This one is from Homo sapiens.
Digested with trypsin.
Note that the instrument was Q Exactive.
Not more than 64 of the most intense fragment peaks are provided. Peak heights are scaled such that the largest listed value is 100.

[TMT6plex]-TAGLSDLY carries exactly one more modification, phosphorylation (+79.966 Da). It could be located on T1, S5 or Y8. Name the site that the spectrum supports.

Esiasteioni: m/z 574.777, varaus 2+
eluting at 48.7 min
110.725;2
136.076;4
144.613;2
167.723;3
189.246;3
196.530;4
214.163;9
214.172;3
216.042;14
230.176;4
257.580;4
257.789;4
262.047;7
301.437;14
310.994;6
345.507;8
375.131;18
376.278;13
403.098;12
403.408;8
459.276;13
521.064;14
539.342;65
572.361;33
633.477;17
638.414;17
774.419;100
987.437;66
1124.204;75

Localization to Y8 is in line with y_1 at 262.047, y_2 at 375.131 and b_6 at 774.419; localization to S5 is not. y_2 at 375.131, b_4 at 572.361 and b_6 at 774.419 can be explained by Y8 but not by T1. The peptide is [TMT6plex]-TAGLSDLY[Phospho]; the site is Y8.

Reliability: almost certain, 98%
Peak assignments: 774.419 (b_6), 572.361 (b_4), 375.131 (y_2), 216.042 (imm Y(ph)), 459.276 (b_3), 262.047 (y_1), 136.076 (imm Y)